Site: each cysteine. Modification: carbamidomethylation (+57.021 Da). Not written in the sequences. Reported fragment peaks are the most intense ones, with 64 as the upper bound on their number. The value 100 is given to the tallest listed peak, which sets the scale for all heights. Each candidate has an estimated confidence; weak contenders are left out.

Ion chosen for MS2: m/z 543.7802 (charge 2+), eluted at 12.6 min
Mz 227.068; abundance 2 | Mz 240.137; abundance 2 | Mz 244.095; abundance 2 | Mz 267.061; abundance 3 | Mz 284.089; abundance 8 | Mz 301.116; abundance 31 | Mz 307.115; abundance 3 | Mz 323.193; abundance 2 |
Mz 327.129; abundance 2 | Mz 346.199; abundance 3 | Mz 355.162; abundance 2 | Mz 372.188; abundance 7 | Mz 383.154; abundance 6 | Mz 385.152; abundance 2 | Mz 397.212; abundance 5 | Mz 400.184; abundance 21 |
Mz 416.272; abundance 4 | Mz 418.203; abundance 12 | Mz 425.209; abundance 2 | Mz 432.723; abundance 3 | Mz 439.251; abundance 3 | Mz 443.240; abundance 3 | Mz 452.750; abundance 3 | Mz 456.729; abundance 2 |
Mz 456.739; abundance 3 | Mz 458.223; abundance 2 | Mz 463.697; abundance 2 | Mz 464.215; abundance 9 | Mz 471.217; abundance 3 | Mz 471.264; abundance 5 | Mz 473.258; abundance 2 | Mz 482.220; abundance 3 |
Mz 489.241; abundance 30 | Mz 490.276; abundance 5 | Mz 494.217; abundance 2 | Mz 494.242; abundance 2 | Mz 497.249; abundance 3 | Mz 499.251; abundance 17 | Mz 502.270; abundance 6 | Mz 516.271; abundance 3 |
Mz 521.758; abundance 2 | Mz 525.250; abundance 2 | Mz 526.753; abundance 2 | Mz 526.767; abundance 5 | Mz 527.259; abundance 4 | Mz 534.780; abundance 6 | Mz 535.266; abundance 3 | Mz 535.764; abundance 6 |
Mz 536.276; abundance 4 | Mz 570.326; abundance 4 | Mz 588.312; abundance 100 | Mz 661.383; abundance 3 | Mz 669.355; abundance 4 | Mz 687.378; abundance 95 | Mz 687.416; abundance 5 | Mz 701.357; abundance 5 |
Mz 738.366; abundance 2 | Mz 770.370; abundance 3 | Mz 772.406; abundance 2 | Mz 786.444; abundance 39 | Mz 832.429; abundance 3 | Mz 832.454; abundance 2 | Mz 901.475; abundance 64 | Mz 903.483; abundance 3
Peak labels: y3+ = 418.203, y4+ = 489.241, y5+ = 588.312, y6+ = 687.378, y7+ = 786.444, y8+ = 901.475, b3+ = 301.116, b4+ = 400.184, b5+ = 499.251, b7+ = 669.355, b3-NH3+ = 284.089, b4-NH3+ = 383.154, b5-NH3+ = 482.220, a4+ = 372.188, prec-H2O++ = 534.780, prec-NH3++ = 535.266
Best candidate: GQDVVVAQDR - 99%
PTMs: none
Elemental formula: C44H75N15O17
Calculated mass: 1085.5465 Da
Mass error: -0.6 ppm
Explained intensity: 74%
Backbone bonds with an ion: 6 of 9
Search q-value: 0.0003
Neutral mass: 1085.546 Da
Stretches of unproven order: G1-Q2, Q8-R10

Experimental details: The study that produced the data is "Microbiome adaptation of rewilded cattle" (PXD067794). The sample comes from Bos taurus. Recorded for this sample: material: feces; setting: rewilded free-ranging herd, forest and coastal foraging; extract: microbial cell protein, in-gel tryptic digest. Digestion protease: trypsin. MS instrument: timsTOF Pro.